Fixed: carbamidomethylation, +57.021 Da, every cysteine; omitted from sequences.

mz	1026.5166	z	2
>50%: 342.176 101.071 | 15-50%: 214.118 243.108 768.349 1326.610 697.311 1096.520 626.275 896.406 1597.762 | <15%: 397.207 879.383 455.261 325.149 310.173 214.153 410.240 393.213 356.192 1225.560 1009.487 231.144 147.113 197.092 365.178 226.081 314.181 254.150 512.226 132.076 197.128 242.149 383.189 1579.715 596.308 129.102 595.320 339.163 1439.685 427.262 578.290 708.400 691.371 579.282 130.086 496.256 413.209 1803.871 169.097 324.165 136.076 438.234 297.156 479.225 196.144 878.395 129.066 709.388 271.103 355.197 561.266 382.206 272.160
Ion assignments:
| m/z | ion |
|---|---|
| 101.071 | immonium Q |
| 129.102 | y1-H2O |
| 130.086 | y1-NH3 |
| 136.076 | immonium Y |
| 147.113 | y1 |
| 197.092 | b2-NH3 |
| 214.118 | b2 |
| 214.153 | int(QI-CO) |
| 242.149 | int(QI) |
| 243.108 | int(NQ) |
| 254.150 | int(IGT-H2O) |
| 272.160 | int(IGT) |
| 310.173 | y2 |
| 314.181 | a3 |
| 324.165 | b3-H2O |
| 325.149 | b3-NH3 |
| 342.176 | b3 |
| 356.192 | int(NQI) |
| 397.207 | y3 |
| 427.262 | a4 |
| 438.234 | b4-NH3 |
| 455.261 | b4 |
| 512.226 | y4 |
| 595.320 | b6-H2O |
| 596.308 | b6-NH3 |
| 626.275 | y5 |
| 697.311 | y6 |
| 708.400 | b7-H2O |
| 709.388 | b7-NH3 |
| 768.349 | y7 |
| 878.395 | y8-H2O |
| 879.383 | y8-NH3 |
| 896.406 | y8 |
| 1009.487 | y9 |
| 1096.520 | y10 |
| 1326.610 | y12 |
| 1439.685 | y13 |
| 1597.762 | y15 |
Peptide: VNQIGTLSE[Methyl]SIQAANDSYK
Confidence: 55%
Precursor neutral mass: 2051.019 Da

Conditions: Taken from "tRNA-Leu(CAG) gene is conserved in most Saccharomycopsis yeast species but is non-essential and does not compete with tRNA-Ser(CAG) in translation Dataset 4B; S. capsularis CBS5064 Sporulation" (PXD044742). Source organism: Saccharomycopsis capsularis. The sample: strain: CBS 5064; material: cells; treatment: sporulation conditions; medium: YM agar; time: 24 days at 25 °C. Proteolysis was carried out with trypsin. The experiment used Q Exactive as its mass spectrometer. Fragments with a clear isotope pattern were recalculated as singly charged ions.